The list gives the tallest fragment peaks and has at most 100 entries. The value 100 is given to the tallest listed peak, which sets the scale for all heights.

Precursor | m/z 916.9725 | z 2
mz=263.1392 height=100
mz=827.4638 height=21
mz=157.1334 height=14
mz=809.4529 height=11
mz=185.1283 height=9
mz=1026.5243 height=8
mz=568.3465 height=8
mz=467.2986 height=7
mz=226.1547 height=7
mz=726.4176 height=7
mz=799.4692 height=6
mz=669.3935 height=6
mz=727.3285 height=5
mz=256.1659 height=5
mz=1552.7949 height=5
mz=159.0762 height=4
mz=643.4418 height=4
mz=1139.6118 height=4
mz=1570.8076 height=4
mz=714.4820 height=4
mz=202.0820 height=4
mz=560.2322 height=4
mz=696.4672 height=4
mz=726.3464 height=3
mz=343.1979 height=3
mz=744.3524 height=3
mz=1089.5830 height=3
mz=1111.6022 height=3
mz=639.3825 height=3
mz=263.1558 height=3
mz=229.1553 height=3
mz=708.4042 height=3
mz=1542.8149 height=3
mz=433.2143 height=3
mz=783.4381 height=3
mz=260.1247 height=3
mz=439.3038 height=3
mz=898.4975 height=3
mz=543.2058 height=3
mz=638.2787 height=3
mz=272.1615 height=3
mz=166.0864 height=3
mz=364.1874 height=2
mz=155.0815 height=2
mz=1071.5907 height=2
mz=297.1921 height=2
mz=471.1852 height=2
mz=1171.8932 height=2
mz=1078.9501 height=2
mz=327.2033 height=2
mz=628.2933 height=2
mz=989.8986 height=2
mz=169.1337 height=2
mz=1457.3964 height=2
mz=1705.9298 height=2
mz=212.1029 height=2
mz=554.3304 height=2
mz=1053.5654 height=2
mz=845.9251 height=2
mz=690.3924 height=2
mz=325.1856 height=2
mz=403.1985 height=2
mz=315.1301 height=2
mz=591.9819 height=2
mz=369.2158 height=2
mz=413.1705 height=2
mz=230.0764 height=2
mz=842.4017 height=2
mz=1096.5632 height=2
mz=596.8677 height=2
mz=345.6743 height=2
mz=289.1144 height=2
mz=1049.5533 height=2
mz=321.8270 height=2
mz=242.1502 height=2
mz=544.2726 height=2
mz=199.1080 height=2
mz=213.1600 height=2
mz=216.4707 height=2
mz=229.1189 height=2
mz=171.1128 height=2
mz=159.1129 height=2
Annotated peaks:
166.0864  y1
263.1392  y2
364.1874  y3
185.1283  b2
256.1659  b3
343.1979  b4
544.2726  b6
744.3524  b8
1026.5243  b11
1139.6118  b12
1570.8076  b17
403.1985  y4-H2O
1071.5907  y11-H2O
325.1856  b4-H2O
726.3464  b8-H2O
727.3285  b8-NH3
1552.7949  b17-H2O
157.1334  a2
1542.8149  a17
159.0762  internal AS
171.1128  internal GI
199.1080  internal TP
202.0820  internal SN
226.1547  internal PK
242.1502  internal GIA
260.1247  internal TTG
272.1615  internal IAS
289.1144  internal SNS
297.1921  internal APK
467.2986  internal PKGIA
568.3465  internal PKGIAT
Potential peptides: {"AIASNSEAPKGIATTGTPF": "99%"}
Modified residues: none | Chemical formula: C80H129N21O28 | Bonds covered: 10 of 18 | Protein: Probable NADH dehydrogenase [ubiquinone] iron-sulfur protein 7, mitochondrial (nduf-7, Q94360) | Taxon: Caenorhabditis elegans | Observed mass: 1831.930 Da | Cleavage: one end was not made by the enzyme | Order taken from the database: A1-I2, N5-S6, E7-A8, P9-G11, A13-G16

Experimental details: The sample was obtained from Caenorhabditis elegans. Experimental condition: strain: syp-4::ha(ie29); gfp::cosa-1(meIs8); genotype: HA-tagged SYP-4, GFP-tagged COSA-1; material: meiotic nuclei from germline; time: young adult (48 hours after L1); medium: peptone-enriched nematode growth medium with E. coli OP50; treatment: bait: anti-HA antibody (SYP-4::HA); extract: anti-HA immunoprecipitation, in-gel digestion. The digesting enzyme was chymotrypsin.